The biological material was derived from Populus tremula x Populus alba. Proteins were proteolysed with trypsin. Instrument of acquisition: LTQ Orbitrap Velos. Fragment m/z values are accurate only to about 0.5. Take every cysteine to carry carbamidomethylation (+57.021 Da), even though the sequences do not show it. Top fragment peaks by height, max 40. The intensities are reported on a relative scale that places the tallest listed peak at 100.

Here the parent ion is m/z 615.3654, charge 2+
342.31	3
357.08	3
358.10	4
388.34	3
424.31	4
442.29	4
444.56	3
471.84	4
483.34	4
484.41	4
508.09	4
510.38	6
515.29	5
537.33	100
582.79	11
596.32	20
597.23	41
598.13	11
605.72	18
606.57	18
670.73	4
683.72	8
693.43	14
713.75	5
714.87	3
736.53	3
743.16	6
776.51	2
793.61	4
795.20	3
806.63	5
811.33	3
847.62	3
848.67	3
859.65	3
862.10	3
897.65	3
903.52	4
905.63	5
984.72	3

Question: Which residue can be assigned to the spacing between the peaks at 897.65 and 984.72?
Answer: Gap: 87.07 | Match: serine (S) | Residue mass: 87.03

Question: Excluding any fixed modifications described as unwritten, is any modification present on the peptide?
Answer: No, nothing to report.

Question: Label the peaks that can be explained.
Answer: b5+ = 424.31 | y5+ or b6+ = 537.33 | y7+ or b8+ = 693.43 | y8+ = 806.63 | b10+ = 897.65 | y9+ = 905.63 | b11+ = 984.72

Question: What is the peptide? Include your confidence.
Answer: GVPAVIGVFGSVK - 0.90

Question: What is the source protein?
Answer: Methyltransferase (POPTR_008G147800, B9HJT1, Populus trichocarpa), residues 251 to 263 (shared; other genes: 2).

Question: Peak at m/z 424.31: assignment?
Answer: Ion b5+ is the peak at m/z 424.31: the first 5 residues (GVPAV), charge 1+.

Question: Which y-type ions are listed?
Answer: y8 and y9.

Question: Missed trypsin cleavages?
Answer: None present.